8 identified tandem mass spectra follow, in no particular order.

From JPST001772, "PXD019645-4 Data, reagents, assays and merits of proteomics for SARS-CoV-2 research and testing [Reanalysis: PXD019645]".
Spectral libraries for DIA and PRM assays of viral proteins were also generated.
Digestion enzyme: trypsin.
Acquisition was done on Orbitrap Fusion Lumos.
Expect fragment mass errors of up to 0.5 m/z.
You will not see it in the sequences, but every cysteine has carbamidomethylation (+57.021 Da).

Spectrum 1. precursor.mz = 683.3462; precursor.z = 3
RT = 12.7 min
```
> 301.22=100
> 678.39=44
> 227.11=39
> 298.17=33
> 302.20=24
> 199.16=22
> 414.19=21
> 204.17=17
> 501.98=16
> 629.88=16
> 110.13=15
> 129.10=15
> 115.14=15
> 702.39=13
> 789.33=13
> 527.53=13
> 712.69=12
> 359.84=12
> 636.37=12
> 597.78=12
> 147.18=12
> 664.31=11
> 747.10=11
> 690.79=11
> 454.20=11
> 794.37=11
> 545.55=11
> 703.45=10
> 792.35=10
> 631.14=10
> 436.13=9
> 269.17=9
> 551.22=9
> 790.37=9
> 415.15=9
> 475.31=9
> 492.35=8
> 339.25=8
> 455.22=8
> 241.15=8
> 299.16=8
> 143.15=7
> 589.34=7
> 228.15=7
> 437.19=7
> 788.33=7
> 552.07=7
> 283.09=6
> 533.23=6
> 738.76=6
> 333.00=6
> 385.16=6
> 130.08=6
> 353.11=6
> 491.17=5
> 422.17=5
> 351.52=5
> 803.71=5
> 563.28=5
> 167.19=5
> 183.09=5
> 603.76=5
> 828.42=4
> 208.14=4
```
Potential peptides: {"QENAGTLNILSTLSNGNSSK": "85%"}
Assigned peaks:
147.18 y1
492.35 y5
454.20 y9^2
803.71 y16^2
301.22 b6^2
828.42 b8
678.39 b13^2
129.10 y1-H2O
475.31 y5-NH3
589.34 y6-NH3
788.33 y8-H2O
789.33 y8-NH3
241.15 b2-NH3

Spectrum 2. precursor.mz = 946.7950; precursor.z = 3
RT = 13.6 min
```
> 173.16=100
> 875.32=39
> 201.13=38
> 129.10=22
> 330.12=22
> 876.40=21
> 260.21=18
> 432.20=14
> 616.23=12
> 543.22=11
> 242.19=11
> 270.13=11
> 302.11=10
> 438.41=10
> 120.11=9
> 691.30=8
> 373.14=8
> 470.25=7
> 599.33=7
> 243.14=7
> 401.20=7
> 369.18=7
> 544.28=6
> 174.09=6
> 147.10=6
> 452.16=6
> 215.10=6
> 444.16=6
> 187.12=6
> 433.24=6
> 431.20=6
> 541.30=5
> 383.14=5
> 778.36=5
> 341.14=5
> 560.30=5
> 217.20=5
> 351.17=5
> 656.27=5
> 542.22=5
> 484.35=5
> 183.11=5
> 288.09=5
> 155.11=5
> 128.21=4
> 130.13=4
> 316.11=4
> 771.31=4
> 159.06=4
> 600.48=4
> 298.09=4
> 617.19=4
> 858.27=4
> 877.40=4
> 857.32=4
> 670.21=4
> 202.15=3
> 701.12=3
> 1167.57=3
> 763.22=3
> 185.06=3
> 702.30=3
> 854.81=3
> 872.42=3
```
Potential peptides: {"SIEASVDVSELKVEADGSFPSMQGDLK": "90%"}
Assigned peaks:
147.10 y1
260.21 y2
432.20 y4
560.30 y5
691.30 y6
778.36 y7
875.32 y8
438.41 y8^2
854.81 y16^2
201.13 b2
330.12 b3
401.20 b4
129.10 y1-H2O
242.19 y2-H2O
543.22 y5-NH3
183.11 b2-H2O
383.14 b4-H2O
470.25 b5-H2O
173.16 a2
302.11 a3
373.14 a4
120.11 Imm-F
876.40 y8+i

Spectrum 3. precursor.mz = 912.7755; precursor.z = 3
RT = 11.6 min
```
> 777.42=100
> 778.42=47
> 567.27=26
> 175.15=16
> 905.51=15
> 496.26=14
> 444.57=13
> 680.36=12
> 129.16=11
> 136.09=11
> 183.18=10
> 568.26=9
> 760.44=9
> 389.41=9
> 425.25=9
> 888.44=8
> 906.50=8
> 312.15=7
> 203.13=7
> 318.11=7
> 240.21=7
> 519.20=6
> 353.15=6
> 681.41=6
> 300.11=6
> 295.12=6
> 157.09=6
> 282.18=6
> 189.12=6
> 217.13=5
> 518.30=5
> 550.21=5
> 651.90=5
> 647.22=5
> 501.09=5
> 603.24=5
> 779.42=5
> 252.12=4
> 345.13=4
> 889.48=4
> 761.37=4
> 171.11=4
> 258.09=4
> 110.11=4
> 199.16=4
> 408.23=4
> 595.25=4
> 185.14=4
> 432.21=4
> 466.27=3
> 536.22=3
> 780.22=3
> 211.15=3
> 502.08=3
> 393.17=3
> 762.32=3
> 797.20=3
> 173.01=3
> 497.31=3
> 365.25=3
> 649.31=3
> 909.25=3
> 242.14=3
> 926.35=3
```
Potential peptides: {"SDDNSYDEKYLIATSEQPIAALHR": "99%"}
Assigned peaks:
175.15 y1
312.15 y2
425.25 y3
496.26 y4
567.27 y5
680.36 y6
777.42 y7
389.41 y7^2
905.51 y8
203.13 b2
318.11 b3
432.21 b4
519.20 b5
797.20 b7
926.35 b8
295.12 y2-NH3
408.23 y3-NH3
888.44 y8-NH3
300.11 b3-H2O
501.09 b5-H2O
909.25 b8-NH3
760.44 y14^2 or y7-NH3
110.11 Imm-H
136.09 Imm-Y
497.31 y4+i
568.26 y5+i
681.41 y6+i
778.42 y7+i
889.48 y8-NH3+i
906.50 y8+i

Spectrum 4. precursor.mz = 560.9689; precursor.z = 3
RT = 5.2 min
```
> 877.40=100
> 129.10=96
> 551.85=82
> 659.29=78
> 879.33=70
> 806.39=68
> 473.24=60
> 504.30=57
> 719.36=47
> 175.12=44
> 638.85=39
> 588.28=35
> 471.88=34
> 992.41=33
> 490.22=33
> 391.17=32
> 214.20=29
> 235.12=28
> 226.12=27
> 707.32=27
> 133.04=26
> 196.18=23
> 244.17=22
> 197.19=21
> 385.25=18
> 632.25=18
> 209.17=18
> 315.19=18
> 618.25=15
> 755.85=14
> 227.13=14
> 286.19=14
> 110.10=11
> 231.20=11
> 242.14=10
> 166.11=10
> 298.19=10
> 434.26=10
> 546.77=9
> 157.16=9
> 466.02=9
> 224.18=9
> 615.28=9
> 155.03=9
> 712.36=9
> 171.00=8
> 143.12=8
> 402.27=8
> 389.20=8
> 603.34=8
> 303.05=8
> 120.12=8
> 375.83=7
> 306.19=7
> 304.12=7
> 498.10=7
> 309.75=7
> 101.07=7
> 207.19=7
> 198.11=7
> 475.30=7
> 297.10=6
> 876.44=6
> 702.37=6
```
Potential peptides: {"VAPHALSEEEKTTLR": "99%"}
Assigned peaks:
175.12 y1
389.20 y3
490.22 y4
618.25 y5
309.75 y5^2
876.44 y7
546.77 y9^2
603.34 y10^2
638.85 y11^2
707.32 y12^2
471.88 y12^3
755.85 y13^2
504.30 y13^3
171.00 b2
157.16 y1-H2O
143.12 a2
110.10 Imm-H

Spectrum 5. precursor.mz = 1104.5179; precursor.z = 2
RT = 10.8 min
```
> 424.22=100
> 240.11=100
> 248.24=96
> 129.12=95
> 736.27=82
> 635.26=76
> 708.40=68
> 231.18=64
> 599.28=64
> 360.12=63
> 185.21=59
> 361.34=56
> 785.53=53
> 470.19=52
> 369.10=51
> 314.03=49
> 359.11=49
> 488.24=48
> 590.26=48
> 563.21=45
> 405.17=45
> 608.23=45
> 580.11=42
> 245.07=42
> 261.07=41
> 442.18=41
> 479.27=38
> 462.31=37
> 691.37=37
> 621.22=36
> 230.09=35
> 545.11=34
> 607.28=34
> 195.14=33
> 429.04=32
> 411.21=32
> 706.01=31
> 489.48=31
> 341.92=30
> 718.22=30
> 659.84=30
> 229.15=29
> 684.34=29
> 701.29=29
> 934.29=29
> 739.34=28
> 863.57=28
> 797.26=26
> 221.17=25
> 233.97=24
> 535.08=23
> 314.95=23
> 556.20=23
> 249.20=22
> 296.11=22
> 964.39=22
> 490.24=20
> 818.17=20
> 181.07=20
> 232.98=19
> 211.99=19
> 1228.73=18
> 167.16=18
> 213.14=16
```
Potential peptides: {"KEETFTPM[Oxidation]PSPYYMELTK": "85%", "KEETFTPMPSPYYM[Oxidation]ELTK": "5%"}
The peaks do not settle the modification site.
Assigned peaks (top candidate):
248.24 y2
621.22 y5
1228.73 y10
488.24 b4
635.26 b5
736.27 b6
129.12 y1-H2O
240.11 b2-H2O
369.10 b3-H2O
470.19 b4-H2O
230.09 a2
359.11 a3

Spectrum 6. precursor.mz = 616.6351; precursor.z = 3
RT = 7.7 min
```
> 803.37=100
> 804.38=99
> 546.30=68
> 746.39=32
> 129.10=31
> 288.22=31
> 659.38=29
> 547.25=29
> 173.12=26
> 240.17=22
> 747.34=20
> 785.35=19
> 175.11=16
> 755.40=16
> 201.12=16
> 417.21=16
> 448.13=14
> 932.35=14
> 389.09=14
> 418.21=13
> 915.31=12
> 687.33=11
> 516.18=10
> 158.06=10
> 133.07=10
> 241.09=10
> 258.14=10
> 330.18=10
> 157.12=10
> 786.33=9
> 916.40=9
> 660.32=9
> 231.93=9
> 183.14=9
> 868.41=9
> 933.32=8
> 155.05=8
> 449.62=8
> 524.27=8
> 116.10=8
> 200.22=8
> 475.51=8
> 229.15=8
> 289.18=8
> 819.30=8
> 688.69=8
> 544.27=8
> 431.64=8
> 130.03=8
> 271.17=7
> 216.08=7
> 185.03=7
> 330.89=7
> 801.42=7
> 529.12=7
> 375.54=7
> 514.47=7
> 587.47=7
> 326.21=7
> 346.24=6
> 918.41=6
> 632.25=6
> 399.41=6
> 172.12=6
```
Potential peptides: {"EKSQACGGNLGSIEELR": "99%"}
Assigned peaks:
175.11 y1
288.22 y2
417.21 y3
546.30 y4
659.38 y5
330.18 y5^2
746.39 y6
803.37 y7
258.14 b2
173.12 b3^2
932.35 b9
157.12 y1-H2O
158.06 y1-NH3
271.17 y2-NH3
240.17 b2-H2O
687.33 b6-NH3
516.18 y9^2 or a5
547.25 y4+i
660.32 y5+i
933.32 b9+i

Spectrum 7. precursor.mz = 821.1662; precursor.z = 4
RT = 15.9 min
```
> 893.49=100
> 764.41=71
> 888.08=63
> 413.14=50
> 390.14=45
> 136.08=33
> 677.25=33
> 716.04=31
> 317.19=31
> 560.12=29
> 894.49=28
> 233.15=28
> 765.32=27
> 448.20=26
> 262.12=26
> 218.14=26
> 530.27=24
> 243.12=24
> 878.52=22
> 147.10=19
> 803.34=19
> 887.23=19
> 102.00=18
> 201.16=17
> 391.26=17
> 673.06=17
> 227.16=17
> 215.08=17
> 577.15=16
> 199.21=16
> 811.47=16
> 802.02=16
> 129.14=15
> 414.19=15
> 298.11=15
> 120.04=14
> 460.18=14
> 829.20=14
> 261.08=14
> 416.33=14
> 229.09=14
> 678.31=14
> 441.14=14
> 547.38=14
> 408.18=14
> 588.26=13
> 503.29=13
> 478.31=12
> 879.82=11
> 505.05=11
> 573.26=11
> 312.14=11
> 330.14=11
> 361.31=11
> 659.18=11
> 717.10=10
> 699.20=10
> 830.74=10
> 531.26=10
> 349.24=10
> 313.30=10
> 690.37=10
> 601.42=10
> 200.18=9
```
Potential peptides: {"LDTEEQLKEKFPEADPYEIIESFNVVAK": "99%"}
Assigned peaks:
147.10 y1
218.14 y2
317.19 y3
416.33 y4
530.27 y5
677.25 y6
764.41 y7
893.49 y8
229.09 b2
330.14 b3
588.26 b5
312.14 b3-H2O
441.14 b4-H2O
878.52 b15-H2O^2
201.16 a2 or y2-NH3
120.04 Imm-F
136.08 Imm-Y
531.26 y5+i
678.31 y6+i
765.32 y7+i
894.49 y8+i

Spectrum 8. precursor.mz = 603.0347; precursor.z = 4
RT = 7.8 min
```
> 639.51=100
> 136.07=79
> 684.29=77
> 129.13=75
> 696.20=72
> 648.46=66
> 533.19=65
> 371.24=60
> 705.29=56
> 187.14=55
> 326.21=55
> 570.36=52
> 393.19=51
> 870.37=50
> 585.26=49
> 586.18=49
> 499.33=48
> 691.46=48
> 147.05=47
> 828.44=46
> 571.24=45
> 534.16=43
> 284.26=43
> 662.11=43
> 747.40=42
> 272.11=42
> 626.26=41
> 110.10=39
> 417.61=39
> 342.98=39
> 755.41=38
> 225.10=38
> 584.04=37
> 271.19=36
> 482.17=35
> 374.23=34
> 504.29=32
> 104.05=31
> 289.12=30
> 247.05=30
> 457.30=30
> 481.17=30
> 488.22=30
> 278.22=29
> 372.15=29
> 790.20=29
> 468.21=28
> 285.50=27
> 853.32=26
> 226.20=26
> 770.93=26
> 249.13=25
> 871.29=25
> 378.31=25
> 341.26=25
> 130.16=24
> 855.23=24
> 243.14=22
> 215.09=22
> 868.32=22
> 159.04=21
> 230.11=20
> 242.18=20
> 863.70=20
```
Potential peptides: {"CKEDEKYLQTIMDANAQSHK": "99%"}
Assigned peaks:
147.05 y1
284.26 y2
371.24 y3
499.33 y4
570.36 y5
684.29 y6
755.41 y7
378.31 y7^2
870.37 y8
289.12 b2
533.19 b4
790.20 b6
648.46 b10^2
705.29 b11^2
863.70 b14^2
129.13 y1-H2O
853.32 y8-NH3
104.05 Imm-M
110.10 Imm-H
136.07 Imm-Y
871.29 y8+i